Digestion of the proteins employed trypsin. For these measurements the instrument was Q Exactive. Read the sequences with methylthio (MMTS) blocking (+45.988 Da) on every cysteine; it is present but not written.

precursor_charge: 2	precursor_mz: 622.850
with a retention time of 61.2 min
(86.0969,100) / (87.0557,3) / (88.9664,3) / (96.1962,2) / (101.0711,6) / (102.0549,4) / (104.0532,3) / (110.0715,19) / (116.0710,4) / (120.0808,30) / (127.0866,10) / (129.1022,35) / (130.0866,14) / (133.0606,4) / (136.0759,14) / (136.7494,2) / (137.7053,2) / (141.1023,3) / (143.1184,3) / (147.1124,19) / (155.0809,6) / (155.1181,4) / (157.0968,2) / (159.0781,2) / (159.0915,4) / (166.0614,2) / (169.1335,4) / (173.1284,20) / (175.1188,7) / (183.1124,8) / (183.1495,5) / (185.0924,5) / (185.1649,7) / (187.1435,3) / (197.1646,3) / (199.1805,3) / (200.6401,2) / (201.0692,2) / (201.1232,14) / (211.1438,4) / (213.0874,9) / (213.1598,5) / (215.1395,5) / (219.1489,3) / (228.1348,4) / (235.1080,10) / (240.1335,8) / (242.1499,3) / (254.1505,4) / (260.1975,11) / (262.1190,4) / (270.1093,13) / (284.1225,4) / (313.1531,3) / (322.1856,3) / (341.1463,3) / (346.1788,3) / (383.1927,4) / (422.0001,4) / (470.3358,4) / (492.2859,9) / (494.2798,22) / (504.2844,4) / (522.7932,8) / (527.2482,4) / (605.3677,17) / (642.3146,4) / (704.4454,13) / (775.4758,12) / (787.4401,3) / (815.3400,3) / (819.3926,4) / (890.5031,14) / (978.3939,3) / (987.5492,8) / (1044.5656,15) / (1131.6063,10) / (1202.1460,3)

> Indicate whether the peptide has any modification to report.
No modifications to list.

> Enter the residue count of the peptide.
It has 12 residues.

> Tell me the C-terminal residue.
K, that is, lysine.

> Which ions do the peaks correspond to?
86.0969 immonium L/I; 104.0532 immonium M; 127.0866 GP-CO internal; 129.1022 y1-H2O; 130.0866 y1-NH3; 147.1124 y1; 155.0809 GP internal; 173.1284 a2; 183.1124 b2-H2O; 185.0924 PD-CO internal; 185.1649 VL-CO internal; 187.1435 LT-CO internal; 201.1232 b2; 213.0874 PD internal; 213.1598 VL internal; 215.1395 LT internal; 240.1335 b3-H2O; 260.1975 y2; 270.1093 GPD internal; 284.1225 PDA internal; 341.1463 GPDA internal; 346.1788 LTM internal; 383.1927 PDAV internal; 492.2859 y4; 494.2798 y9 2+; 522.7932 y10 2+; 605.3677 y5; 704.4454 y6; 775.4758 y7; 890.5031 y8; 987.5492 y9; 1044.5656 y10; 1131.6063 y11

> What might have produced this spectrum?
LSGPDAVLTMLK (0.99)